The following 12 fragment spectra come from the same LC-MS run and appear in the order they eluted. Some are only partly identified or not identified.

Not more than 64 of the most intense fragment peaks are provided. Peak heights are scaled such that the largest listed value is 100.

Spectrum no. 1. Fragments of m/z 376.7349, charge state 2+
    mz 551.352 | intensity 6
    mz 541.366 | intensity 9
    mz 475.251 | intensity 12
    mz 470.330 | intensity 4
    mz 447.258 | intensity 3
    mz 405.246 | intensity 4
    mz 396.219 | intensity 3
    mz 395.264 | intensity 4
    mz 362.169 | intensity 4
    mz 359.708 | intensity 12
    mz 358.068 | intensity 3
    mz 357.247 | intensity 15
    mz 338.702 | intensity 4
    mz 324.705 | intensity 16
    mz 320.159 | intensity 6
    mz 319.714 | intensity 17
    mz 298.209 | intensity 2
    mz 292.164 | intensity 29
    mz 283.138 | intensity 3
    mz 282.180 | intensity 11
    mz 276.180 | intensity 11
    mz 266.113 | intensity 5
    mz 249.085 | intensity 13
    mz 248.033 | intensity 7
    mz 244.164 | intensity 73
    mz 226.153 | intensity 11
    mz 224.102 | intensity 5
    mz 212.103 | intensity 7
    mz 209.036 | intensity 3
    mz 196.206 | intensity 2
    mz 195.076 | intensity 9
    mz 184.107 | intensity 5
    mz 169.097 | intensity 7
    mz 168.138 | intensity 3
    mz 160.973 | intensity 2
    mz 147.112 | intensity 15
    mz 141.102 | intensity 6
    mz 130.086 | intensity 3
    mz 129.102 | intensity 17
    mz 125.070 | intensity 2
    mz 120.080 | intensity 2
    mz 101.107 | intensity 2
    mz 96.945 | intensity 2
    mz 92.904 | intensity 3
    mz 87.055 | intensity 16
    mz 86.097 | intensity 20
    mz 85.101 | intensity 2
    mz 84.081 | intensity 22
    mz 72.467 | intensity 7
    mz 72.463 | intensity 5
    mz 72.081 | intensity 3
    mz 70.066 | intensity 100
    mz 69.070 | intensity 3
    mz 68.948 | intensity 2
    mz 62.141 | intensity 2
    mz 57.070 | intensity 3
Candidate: NPALLPK
Probability: 99%
Monoisotopic mass: 751.4592 Da | Matched intensity: 68% | Protein: Uncharacterized protein (NITMOv2_0568, A0A0K2G824)
Peak assignments:
| m/z | ion |
|---|---|
| 70.066 | imm P |
| 84.081 | imm K-NH3 |
| 86.097 | imm L/I |
| 87.055 | a1+ |
| 101.107 | imm K |
| 129.102 | y1-H2O+ |
| 130.086 | y1-NH3+ |
| 141.102 | internal PA-CO |
| 147.112 | y1+ |
| 169.097 | internal PA |
| 184.107 | a2+ |
| 195.076 | b2-NH3+ |
| 212.103 | b2+ |
| 226.153 | y2-H2O+ |
| 244.164 | y2+ |
| 266.113 | b3-NH3+ |
| 282.180 | internal PAL |
| 283.138 | b3+ |
| 298.209 | internal ALL |
| 319.714 | y6++ |
| 357.247 | y3+ |
| 395.264 | internal PALL |
| 396.219 | b4+ |
| 470.330 | y4+ |
| 541.366 | y5+ |

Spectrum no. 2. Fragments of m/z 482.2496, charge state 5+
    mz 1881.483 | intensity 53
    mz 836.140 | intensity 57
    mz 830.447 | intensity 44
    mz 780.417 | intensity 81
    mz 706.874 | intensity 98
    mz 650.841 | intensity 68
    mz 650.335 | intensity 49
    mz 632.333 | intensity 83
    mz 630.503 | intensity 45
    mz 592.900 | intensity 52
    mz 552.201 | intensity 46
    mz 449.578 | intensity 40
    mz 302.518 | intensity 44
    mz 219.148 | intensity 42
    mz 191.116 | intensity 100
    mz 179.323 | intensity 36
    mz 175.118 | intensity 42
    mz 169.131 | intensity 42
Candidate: AFADM[+15.9949]PVVFLTAHSDRDTLKR as its M+1 isotope
Probability: 90%
Monoisotopic mass: 2405.2162 Da | Matched intensity: 47% | Protein: Putative Histidine kinase family (NITMOv2_2701, A0A0K2GER9)
Peak assignments:
| m/z | ion |
|---|---|
| 175.118 | y1+ |
| 191.116 | a2+ |
| 552.201 | b5+ |
| 650.335 | y11++ |
| 650.841 | y11++ isotope |
| 706.874 | y12++ |
| 780.417 | y13++ |

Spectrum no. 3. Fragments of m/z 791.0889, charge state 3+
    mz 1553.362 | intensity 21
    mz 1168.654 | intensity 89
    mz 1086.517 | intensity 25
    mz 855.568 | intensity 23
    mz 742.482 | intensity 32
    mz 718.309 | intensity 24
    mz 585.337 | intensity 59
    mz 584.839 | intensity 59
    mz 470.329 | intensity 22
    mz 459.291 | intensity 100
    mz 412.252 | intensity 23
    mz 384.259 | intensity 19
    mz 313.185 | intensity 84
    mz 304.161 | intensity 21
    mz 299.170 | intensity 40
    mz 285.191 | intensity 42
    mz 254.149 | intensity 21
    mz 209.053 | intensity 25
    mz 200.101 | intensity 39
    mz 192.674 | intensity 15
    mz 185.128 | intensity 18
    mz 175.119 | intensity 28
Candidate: AIC[+57.0215]DRNWGLGSDGILALVPSKK as its M+1 isotope
Probability: 60%
Peak assignments:
| m/z | ion |
|---|---|
| 185.128 | b2+ |
| 313.185 | internal PSK |
| 459.291 | y4+ |
| 742.482 | y7+ |
| 855.568 | y8+ |
| 1086.517 | b9+ |

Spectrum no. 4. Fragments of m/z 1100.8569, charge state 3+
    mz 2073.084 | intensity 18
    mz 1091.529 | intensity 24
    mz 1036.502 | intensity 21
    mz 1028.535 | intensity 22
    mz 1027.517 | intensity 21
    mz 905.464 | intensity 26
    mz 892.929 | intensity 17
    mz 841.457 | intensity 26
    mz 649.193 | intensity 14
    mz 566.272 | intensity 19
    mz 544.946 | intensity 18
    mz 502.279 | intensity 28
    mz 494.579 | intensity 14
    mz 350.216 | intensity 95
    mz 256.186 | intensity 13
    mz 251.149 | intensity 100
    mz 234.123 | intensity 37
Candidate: IHVIGASNEQN[+0.9840]GMFSVEKHEWPIEPFM[+15.9949]R as its M+1 isotope
Probability: 40%
Close rivals: IHVIGASNEQNGMFSVEKHEWPIEPFM[+15.9949]R as its M+2 isotope 10%; IHVIGASN[+0.9840]EQNGMFSVEKHEWPIEPFM[+15.9949]R as its M+1 isotope 10%
Peak assignments under the best match:
| m/z | ion |
|---|---|
| 251.149 | b2+ |
| 350.216 | b3+ |
| 566.272 | y4+ |
| 841.457 | y7-CH4SO+ |
| 1091.529 | y8+ |

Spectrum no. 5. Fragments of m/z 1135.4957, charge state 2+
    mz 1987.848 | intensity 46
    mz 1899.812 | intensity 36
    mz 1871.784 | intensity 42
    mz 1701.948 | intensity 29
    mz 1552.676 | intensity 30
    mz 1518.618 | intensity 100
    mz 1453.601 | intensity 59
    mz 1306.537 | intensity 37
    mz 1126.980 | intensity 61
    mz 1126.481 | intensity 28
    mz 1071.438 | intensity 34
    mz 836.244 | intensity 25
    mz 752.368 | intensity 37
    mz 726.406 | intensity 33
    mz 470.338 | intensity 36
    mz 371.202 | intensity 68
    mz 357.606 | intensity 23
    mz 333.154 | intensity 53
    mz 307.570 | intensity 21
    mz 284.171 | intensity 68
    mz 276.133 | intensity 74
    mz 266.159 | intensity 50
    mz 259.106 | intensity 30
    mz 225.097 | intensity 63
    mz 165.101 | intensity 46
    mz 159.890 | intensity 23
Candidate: FQGANAEVFGISC[+57.0215]DSFFSHK, carrying a sodium ion in place of a proton (+21.982 Da) at an undetermined site
Probability: 40%
Peak assignments:
| m/z | ion |
|---|---|
| 225.097 | internal SH |
| 259.106 | b2-NH3+ |
| 266.159 | y2-H2O+ |
| 276.133 | b2+ |
| 284.171 | y2+ |
| 333.154 | b3+ |
| 371.202 | y3+ |
| 752.368 | y6+ |
| 1126.481 | prec-H2O++ |
| 1126.980 | prec-NH3++ |
| 1306.537 | y11+ |
| 1453.601 | y12+ |
| 1518.618 | b14+ |
| 1552.676 | y13+ |

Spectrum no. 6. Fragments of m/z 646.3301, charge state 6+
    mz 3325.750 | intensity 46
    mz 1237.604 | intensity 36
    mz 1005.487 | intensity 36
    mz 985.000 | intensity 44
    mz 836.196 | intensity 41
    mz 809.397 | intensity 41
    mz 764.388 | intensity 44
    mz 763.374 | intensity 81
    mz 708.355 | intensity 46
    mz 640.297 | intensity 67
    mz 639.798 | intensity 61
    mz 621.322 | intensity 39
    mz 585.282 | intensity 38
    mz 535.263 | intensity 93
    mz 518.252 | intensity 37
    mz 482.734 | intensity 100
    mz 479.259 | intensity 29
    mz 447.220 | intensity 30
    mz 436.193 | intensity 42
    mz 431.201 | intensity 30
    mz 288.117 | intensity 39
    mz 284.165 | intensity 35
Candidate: HAYHDVGLAAENLVLQATALGLASHQM[+15.9949]AGYHVDKVR as its M+1 isotope
Probability: 50%
Peak assignments:
| m/z | ion |
|---|---|
| 447.220 | b8++ |
| 482.734 | b9++ |
| 518.252 | b10++ |
| 639.798 | b12++ |
| 640.297 | b12++ isotope |
| 763.374 | y13-H2O++ |
| 985.000 | y18++ |

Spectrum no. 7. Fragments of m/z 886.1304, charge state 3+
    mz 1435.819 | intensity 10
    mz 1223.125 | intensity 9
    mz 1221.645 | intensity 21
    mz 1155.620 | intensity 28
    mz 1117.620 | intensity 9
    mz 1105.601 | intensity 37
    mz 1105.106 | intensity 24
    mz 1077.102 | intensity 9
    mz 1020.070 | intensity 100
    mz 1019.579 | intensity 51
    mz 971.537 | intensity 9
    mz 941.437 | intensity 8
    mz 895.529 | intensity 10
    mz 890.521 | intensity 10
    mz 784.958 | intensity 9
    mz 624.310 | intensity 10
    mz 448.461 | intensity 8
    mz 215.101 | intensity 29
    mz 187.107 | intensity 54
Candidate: DVMTGN[+0.9840]PYSVRPETTLGTLVHVLR
Probability: 35%
Peak assignments:
| m/z | ion |
|---|---|
| 187.107 | a2+ |
| 215.101 | b2+ |
| 1019.579 | y18++ |
| 1077.102 | y19++ |
| 1105.601 | y20++ |
| 1221.645 | y22++ |
| 1435.819 | y13+ |

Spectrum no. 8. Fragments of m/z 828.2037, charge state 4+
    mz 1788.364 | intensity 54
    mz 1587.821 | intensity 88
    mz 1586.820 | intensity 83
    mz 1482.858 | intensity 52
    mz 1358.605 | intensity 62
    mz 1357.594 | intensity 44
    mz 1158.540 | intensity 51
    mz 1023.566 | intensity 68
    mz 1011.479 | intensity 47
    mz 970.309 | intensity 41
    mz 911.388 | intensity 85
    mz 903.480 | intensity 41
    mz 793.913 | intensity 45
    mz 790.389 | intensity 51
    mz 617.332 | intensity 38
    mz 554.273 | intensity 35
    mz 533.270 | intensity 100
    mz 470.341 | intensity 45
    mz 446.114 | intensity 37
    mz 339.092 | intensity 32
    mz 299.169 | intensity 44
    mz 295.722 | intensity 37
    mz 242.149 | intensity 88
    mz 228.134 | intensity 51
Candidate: LQGIFQVRPDILTQIPSKEELLAEADEKK as its M+1 isotope
Probability: 55%
Peak assignments:
| m/z | ion |
|---|---|
| 242.149 | b2+ |
| 299.169 | b3+ |
| 790.389 | y7+ |
| 793.913 | y14++ |
| 903.480 | y8+ |
| 1586.820 | y14+ |
| 1587.821 | y14+ isotope |

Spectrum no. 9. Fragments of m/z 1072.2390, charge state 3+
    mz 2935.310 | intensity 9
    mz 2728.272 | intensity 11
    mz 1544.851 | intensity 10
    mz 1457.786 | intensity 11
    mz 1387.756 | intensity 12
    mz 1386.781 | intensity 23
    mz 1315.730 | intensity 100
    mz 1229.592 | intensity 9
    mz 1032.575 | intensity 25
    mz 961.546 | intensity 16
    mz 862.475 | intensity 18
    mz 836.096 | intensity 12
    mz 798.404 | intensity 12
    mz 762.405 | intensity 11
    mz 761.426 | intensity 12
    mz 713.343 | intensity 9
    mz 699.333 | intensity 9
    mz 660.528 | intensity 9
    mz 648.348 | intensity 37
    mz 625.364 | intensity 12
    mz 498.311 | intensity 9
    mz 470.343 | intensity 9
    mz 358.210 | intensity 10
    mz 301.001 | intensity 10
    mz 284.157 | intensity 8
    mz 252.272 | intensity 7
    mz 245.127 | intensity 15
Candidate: VKSEDGTVPAPFIVTQSAAPSVAVTLPATGFR as its M+1 isotope
Probability: 90%
Monoisotopic mass: 3212.7081 Da | Matched intensity: 74% | Protein: N-acetylmuramoyl-L-alanine amidase (NITMOv2_3464, A0A0K2GFY4)
Peak assignments:
| m/z | ion |
|---|---|
| 245.127 | internal PF |
| 358.210 | internal PFI |
| 625.364 | internal PAPFIV |
| 648.348 | y6+ |
| 699.333 | b7-H2O+ |
| 761.426 | y7+ |
| 762.405 | b15-H2O++ |
| 798.404 | b8-H2O+ |
| 862.475 | y8+ |
| 961.546 | y9+ |
| 1032.575 | y10+ |
| 1315.730 | y13+ |
| 1386.781 | y14+ |
| 1457.786 | y15+ |
| 1544.851 | y16+ |

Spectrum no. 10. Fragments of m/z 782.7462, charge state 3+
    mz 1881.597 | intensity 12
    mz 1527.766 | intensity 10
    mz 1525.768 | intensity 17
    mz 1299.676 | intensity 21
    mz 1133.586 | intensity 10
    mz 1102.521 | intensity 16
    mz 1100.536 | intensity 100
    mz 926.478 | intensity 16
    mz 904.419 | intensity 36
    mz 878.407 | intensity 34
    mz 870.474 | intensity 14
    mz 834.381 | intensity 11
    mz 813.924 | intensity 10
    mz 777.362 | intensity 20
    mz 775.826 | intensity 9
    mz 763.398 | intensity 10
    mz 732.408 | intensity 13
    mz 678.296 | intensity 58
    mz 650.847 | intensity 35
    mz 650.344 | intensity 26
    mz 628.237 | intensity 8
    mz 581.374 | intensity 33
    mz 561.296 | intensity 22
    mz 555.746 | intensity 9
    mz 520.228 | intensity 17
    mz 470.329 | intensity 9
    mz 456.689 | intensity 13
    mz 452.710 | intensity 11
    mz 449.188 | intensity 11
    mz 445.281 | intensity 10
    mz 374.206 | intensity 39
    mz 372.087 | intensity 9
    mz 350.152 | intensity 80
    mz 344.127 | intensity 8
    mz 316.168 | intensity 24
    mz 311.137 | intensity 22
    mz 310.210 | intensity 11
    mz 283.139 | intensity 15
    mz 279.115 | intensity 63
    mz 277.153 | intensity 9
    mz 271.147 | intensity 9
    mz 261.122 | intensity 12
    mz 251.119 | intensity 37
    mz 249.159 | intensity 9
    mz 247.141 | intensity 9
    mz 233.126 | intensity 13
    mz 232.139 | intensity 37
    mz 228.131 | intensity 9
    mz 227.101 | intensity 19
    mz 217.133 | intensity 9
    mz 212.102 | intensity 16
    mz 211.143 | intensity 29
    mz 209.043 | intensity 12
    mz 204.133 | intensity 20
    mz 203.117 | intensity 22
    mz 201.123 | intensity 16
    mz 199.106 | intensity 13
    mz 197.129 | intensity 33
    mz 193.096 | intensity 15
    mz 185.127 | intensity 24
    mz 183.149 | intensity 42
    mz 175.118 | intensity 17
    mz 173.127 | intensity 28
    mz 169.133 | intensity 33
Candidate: VPIYFVTPEPYIGHMGLAGVGK as its M+1 isotope
Probability: 90%
Monoisotopic mass: 2344.2290 Da | Matched intensity: 18% | Protein: Sulfide-quinone reductase (sqr, A0A0K2GHC5)
Peak assignments:
| m/z | ion |
|---|---|
| 169.133 | a2+ |
| 197.129 | b2+ |
| 204.133 | y2+ |
| 310.210 | b3+ |
| 650.344 | y13++ |
| 650.847 | y13++ isotope |
| 732.408 | y8+ |
| 763.398 | y15++ |
| 813.924 | y16++ |
| 926.478 | y10+ |
| 1299.676 | y13+ |
| 1525.768 | y15+ |

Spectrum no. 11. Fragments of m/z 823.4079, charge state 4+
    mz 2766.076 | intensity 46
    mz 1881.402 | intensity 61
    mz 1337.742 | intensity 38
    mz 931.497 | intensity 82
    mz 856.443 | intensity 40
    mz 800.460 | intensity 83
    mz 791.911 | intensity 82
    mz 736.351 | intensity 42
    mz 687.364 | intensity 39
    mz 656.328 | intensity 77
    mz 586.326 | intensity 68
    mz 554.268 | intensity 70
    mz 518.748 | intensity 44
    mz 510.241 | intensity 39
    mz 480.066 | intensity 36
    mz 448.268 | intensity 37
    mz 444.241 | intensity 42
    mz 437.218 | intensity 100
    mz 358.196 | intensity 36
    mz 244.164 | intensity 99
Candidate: KMDTFIHYAVGAAQMAVDDAGLKVTPDEAPK as its M+1 isotope
Probability: 60%
Peak assignments:
| m/z | ion |
|---|---|
| 244.164 | y2+ |
| 437.218 | b7++ |
| 444.241 | y4+ |
| 510.241 | b8-NH3++ |
| 518.748 | b8++ |
| 554.268 | b9++ |
| 656.328 | y6+ |
| 856.443 | y8+ |

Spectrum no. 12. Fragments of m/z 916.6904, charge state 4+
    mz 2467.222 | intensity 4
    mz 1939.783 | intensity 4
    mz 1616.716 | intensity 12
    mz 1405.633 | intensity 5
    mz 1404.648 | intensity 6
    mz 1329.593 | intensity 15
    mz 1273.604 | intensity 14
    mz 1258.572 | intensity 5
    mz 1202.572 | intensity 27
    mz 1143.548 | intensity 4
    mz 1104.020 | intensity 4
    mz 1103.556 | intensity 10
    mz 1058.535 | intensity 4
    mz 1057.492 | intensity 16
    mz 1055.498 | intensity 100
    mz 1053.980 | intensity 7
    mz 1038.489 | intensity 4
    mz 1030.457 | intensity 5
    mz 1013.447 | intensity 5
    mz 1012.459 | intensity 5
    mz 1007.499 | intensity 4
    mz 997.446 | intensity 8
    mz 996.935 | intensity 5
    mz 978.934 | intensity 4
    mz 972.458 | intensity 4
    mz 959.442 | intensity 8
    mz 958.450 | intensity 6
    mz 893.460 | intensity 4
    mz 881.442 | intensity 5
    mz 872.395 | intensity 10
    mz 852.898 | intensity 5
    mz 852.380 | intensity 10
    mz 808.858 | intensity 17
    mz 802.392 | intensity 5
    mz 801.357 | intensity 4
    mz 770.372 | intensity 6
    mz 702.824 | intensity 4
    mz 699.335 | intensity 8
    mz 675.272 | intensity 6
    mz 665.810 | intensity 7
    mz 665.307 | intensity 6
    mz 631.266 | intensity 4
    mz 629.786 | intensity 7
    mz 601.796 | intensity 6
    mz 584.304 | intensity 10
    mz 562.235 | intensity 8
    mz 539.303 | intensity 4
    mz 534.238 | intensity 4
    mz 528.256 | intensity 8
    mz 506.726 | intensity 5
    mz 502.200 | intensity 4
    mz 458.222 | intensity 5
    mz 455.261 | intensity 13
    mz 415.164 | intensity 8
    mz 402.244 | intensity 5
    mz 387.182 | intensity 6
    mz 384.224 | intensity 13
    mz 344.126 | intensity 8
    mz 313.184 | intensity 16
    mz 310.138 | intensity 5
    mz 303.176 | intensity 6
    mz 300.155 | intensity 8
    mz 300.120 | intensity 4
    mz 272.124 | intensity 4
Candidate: ALQAAEC[+57.0215]GASAIDAIVLSTTSPDM[+15.9949]AFPSTAC[+57.0215]HVQR as its M+1 isotope
Probability: 60%
Close rivals: ALQAAEC[+57.0215]GASAIDAIVLSTTSP[+15.9949]DMAFPSTAC[+57.0215]HVQR as its M+1 isotope 25%
Protein: 3-oxoacyl-[acyl-carrier-protein] synthase 3 (fabH, A0A0K2G958)
Peak assignments under the best match:
| m/z | ion |
|---|---|
| 272.124 | internal AAE |
| 300.120 | internal SPD |
| 300.155 | internal AID |
| 303.176 | y2+ |
| 313.184 | b3+ |
| 384.224 | b4+ |
| 402.244 | y3+ |
| 455.261 | b5+ |
| 528.256 | y9++ |
| 539.303 | y4+ |
| 584.304 | b6+ |
| 601.796 | y10++ |
| 699.335 | y5+ |
| 770.372 | y6+ |
| 801.357 | b8+ |
| 802.392 | y22+++ |
| 872.395 | b9+ |
| 958.450 | y8+ |
| 959.442 | b10+ |
| 1012.459 | b11-H2O+ |
| 1013.447 | b11-NH3+ |
| 1030.457 | b11+ |
| 1038.489 | y9-NH3+ |
| 1055.498 | y9+ |
| 1143.548 | b12+ |
| 1202.572 | y10+ |
| 1258.572 | b13+ |
| 1273.604 | y11+ |
| 1329.593 | b14+ |

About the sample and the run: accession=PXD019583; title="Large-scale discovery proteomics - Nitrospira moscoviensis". The origin of the sample is Nitrospira moscoviensis. Sample details: run type: fraction series; strain: M-1; genome: NZ_CP011801.1; material: cells; medium: NOB mineral salts medium with nitrite; setting: membrane bioreactor, steady state; extract: soluble protein fraction, high pH reversed-phase fractionated; fraction: high pH fraction 7. Cleavage enzyme: trypsin. Spectra from Q Exactive.